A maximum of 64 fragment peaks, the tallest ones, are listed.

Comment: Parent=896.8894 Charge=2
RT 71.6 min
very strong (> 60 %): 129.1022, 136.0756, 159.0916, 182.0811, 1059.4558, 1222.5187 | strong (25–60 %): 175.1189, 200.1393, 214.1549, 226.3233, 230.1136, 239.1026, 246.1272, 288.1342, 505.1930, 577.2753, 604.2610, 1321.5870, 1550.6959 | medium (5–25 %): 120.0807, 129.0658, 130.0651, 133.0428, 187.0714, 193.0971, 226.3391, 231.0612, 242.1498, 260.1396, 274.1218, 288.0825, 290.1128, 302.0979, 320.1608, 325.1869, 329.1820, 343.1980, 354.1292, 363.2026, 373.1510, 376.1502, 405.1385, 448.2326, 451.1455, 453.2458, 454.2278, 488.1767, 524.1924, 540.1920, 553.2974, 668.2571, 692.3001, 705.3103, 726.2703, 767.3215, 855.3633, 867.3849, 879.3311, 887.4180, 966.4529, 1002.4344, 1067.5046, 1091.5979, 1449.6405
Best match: AKYPDYEVTWADDGY
How sure: 99%
Not ruled out: nothing close
PTMs: none
Chemical formula: C83H109N17O28
Monoisotopic mass: 1791.7628 Da
Error: +0.8 ppm
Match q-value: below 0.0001
Measured neutral mass: 1791.764 Da
Order not fixed by the main ion series: A1-K2, P4-E7, A11-D12
Fragment matches: immonium Y at 136.0756 | immonium W at 159.0916 | y(1) at 182.0811 | b(2) at 200.1393 | y(2) at 239.1026 | DDG internal at 288.0825 | ADD internal at 302.0979 | y(3) at 354.1292 | b(3) at 363.2026 | WAD internal at 373.1510 | YPD internal at 376.1502 | y(4)-H2O at 451.1455 | WADD internal at 488.1767 | PDYE internal at 505.1930 | y(5) at 540.1920 | PDYEV internal at 604.2610 | PDYEVT internal at 705.3103 | y(6) at 726.2703 | b(7) at 867.3849 | b(8) at 966.4529 | b(9) at 1067.5046
Likely also present: QITQVYGFYDEC[Carbamidomethyl]LR, 2+, precursor 896.42. Ions: y(1) at 175.1189 | b(2) at 242.1498 | b(3) at 343.1980 | y(3) at 448.2326 | y(4) at 577.2753 | y(5) at 692.3001 | y(6) at 855.3633 | y(7) at 1002.4344 | y(8) at 1059.4558 | y(9) at 1222.5187 | y(10) at 1321.5870 | y(11) at 1449.6405 | y(12) at 1550.6959

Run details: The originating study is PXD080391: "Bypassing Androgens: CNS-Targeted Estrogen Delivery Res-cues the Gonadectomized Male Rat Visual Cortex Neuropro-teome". The material is from Rattus norvegicus. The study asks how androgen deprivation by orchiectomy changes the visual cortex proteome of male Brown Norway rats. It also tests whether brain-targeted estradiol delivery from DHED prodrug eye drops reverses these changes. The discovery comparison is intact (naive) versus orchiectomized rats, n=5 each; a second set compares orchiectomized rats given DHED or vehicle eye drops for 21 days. Visual cortex homogenized in 8 M urea, reduced, alkylated, trypsin digested, C18 cleanup; nanoLC on PepMap Neo C18 with Orbitrap Exploris 480, positive mode, DDA (90 min gradient) and DIA (60 min, variable 8 m/z windows). The sample: strain: Brown Norway; material: visual cortex. Digestion was done with trypsin. Run on Orbitrap Exploris 480.